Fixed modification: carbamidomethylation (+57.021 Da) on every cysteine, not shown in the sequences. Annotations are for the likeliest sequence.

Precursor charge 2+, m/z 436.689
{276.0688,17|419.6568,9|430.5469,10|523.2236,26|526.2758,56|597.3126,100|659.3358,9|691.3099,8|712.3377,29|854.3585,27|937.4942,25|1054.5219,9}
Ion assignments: 526.28 = y4 | 597.31 = y5 +A | 712.34 = y6 +D | 276.07 = b2 +CD
Sequence: CDAGFFR
Estimated confidence: near certain, 99%
PTMs: only the fixed ones
Formula: C38H53N11O11S
Calculated monoisotopic mass: 871.3647 Da
Backbone bonds with an ion: 3 of 6
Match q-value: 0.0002
Protein's organism: Mus musculus
Observed mass: 871.363 Da
Stretches of unproven order: G4-R7

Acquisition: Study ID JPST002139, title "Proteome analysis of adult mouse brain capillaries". Material from Mus musculus was analysed. Conditions of this sample: time: adult. Digestion: trypsin. Recorded on TripleTOF 5600.